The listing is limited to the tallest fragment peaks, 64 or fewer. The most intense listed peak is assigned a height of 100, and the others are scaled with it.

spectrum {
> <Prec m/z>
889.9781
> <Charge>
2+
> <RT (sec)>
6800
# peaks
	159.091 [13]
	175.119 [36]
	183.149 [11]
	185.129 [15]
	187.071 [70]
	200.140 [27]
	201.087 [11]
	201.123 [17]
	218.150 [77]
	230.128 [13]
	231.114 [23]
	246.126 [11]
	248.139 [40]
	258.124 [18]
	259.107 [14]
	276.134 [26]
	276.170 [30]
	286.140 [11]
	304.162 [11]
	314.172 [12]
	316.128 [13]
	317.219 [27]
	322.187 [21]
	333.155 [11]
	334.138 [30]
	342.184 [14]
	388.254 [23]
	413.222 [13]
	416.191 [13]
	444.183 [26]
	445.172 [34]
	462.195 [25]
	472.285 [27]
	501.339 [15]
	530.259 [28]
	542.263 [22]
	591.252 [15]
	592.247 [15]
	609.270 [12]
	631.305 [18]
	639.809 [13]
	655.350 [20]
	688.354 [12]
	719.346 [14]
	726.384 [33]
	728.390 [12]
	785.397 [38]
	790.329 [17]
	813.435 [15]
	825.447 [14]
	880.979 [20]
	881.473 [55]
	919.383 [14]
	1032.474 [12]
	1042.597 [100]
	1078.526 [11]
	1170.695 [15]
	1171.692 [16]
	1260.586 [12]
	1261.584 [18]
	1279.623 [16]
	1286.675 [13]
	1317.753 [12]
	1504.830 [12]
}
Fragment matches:
- y2 +AK, 218.150
- y3 +V, 317.219
- y4 +A, 388.254
- y5 +L, 501.339
- y10, 1042.597
- y11 +K, 1170.695
- y12 +F, 1317.753
- b2 +QF, 276.134
- b3 +G, 333.155
- b4 +E, 462.195
- b5 +F, 609.270
- b9, 1078.526
- b11++ +AE, 639.809
- y2-H2O, 200.140
- y2-NH3, 201.123
- b2-H2O, 258.124
- b2-NH3, 259.107
- b3-NH3, 316.128
- b4-H2O, 444.183
- b4-NH3, 445.172
- b5-H2O, 591.252
- b5-NH3, 592.247
- b6-H2O, 719.346
- b11-H2O, 1260.586
- b11-NH3, 1261.584
- b11-NH3++, 631.305
- a2, 248.139
- prec-H2O++, 880.979
- prec-NH3++, 881.473
- internal-LA, 185.129
- internal-GE, 187.071
- internal-AE, 201.087
- internal-FK, 276.170
- internal-LAE, 314.172
- internal-FGE, 334.138
- internal-PML, 342.184
- internal-PMLA, 413.222
- internal-PMLAE, 542.263
- internal-PMLAEL, 655.350
- y11 13C, 1171.692
Putative peptide: QFGEFKPMLAELAVAK (prob. 0.99)
PTMs: none
Mass error: -1.1 ppm
Share of listed intensity explained: 70%
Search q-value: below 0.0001
Protein: Tryptophan--tRNA ligase (trpS, Q5LWF0)
Protein positions: 275-290
Taxon: Ruegeria pomeroyi
Precursor neutral mass: 1777.942 Da
Stretches of unproven order: Q1-F2, P7-L9, A10-E11, A15-K16

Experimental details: Species in the dataset: Alteromonas macleodii and Ruegeria pomeroyi DSS-3. Sample details: strain: DSS-3; material: cells; medium: acetate. Cleaved with trypsin. The instrument used was Orbitrap Fusion.